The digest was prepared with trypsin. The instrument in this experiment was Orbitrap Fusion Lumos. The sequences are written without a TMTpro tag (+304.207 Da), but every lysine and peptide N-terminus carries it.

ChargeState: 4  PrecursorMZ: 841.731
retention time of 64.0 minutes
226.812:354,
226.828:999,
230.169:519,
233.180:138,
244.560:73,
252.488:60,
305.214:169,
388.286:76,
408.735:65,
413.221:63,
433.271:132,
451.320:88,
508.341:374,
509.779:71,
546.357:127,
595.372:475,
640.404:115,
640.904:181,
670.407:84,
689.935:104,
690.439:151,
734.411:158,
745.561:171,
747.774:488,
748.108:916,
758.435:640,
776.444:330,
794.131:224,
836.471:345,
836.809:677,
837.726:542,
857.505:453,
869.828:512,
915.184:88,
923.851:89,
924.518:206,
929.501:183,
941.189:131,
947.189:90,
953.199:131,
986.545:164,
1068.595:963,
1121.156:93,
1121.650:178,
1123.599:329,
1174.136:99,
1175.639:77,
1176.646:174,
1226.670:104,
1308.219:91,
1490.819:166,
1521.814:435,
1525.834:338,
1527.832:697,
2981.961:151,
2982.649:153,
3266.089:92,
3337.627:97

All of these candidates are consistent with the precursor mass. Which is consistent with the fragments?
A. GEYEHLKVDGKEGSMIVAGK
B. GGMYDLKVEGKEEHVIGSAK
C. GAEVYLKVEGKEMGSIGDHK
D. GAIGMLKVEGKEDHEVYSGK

Chosen: D (GAIGMLKVEGKEDHEVYSGK). Matched b and y ion counts: 2 for A, 1 for B, 2 for C and 16 for D.

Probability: 99%
Peaks accounted for: 305.214 -> cleaved tag, 433.271 -> b(2), 451.320 -> y(1), 508.341 -> y(2), 546.357 -> b(3), 595.372 -> y(3), 640.404 -> b(7)++, 689.935 -> b(8)++, 690.439 -> b(8)++ 13C, 734.411 -> b(5), 747.774 -> b(13)+++, 748.108 -> b(13)+++ 13C, 758.435 -> y(4), 836.471 -> b(15)+++, 836.809 -> b(15)+++ 13C, 857.505 -> y(5), 923.851 -> b(17)+++, 986.545 -> y(6), 1121.156 -> b(13)++, 1121.650 -> b(13)++ 13C, 1123.599 -> y(7)